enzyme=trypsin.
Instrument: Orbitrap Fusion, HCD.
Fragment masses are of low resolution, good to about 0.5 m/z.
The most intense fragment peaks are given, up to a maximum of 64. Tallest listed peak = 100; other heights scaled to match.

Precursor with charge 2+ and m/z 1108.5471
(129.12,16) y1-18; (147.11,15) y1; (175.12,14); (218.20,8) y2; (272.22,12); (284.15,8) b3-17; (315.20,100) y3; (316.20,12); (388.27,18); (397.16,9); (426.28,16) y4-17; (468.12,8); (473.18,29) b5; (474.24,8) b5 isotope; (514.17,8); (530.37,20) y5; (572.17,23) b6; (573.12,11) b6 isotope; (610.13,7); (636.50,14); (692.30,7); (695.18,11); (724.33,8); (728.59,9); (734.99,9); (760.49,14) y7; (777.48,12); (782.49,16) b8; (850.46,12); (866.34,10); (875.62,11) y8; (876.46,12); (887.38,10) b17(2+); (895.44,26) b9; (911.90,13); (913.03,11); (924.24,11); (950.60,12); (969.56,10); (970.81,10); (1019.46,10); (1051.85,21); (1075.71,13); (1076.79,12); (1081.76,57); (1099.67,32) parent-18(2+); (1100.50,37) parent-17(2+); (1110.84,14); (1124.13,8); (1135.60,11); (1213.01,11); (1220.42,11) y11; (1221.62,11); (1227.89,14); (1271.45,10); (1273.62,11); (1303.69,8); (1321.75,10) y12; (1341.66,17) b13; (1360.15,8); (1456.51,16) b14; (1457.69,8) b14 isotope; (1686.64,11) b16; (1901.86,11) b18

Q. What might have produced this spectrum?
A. GSRGDVPILTTEDDMVSQPAK, probability 99%